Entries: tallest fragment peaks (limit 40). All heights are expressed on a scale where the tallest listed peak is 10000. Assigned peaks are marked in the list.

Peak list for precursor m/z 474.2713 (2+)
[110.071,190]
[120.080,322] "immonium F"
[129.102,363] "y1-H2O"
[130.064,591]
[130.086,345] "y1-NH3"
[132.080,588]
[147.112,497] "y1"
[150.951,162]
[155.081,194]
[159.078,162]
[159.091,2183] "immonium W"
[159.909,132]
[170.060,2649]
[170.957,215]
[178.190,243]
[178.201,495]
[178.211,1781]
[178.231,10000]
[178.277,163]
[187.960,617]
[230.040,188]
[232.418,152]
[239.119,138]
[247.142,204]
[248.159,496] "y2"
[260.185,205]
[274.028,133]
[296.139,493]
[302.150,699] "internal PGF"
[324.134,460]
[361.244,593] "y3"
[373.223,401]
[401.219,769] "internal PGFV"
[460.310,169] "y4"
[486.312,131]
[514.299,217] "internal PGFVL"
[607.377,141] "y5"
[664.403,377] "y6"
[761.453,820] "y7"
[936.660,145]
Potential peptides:
1) WPGFVLTK - 0.99
Theoretical neutral mass: 946.5276 Da
Error: +0.4 ppm
Share of listed intensity explained: 28%
Backbone bonds with an ion: 7 of 7
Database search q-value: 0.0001
Measured neutral mass: 946.528 Da

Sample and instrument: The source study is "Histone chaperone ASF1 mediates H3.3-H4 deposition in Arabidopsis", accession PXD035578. Organism: Arabidopsis thaliana. Recorded for this sample: strain: Col-0; method: IP-MS, 140 min gradient, Orbitrap. The protein sample was treated with trypsin for digestion. Fragmentation was done with HCD.